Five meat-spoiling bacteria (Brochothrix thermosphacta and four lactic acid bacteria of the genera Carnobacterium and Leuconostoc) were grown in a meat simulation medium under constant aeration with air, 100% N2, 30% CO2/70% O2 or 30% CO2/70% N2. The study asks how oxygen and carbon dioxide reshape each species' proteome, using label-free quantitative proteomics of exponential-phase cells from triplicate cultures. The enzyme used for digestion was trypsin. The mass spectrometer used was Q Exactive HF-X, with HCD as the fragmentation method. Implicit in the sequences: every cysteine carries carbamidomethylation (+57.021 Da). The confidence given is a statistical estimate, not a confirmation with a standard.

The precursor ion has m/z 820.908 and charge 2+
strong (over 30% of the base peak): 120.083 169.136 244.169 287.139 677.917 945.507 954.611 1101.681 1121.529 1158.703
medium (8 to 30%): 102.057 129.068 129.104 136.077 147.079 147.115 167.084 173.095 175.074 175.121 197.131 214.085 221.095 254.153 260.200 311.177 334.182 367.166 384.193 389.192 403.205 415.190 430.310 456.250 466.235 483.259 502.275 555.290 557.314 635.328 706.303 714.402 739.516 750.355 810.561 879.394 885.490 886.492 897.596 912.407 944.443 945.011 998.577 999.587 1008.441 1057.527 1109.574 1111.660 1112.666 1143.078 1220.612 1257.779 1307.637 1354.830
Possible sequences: {"GYISVLEEDAEM(+15.99)IR": "99%"}
Chemical formula: C70H113N17O26S
Calculated monoisotopic mass: 1639.7763 Da
Bond coverage: 9 of 13
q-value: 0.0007
From protein: Uncharacterized protein (CKN69_07385, A0A2R8A3B3)
Measured neutral mass: 1639.801 Da
Ion assignments: 102.057 [imm E], 136.077 [imm Y], 175.121 [y1], 221.095 [b2], 334.182 [b3], 403.205 [b4-H2O], 502.275 [b5-H2O], 635.328 [y5], 750.355 [y6], 879.394 [y7], 944.443 [y8-CH4SO], 1008.441 [y8], 1057.527 [y9-CH4SO], 1121.529 [y9], 1220.612 [y10], 1307.637 [y11]
Likely co-fragmented peptide: TANPVGFGSAPIVAVIK (2+), giving 147.115 [y1], 173.095 [b2], 260.200 [y2], 287.139 [b3], 384.193 [b4], 430.310 [y4], 483.259 [b5], 739.516 [y7], 954.611 [y10], 1101.681 [y11], 1158.703 [y12], 1257.779 [y13], 1354.830 [y14]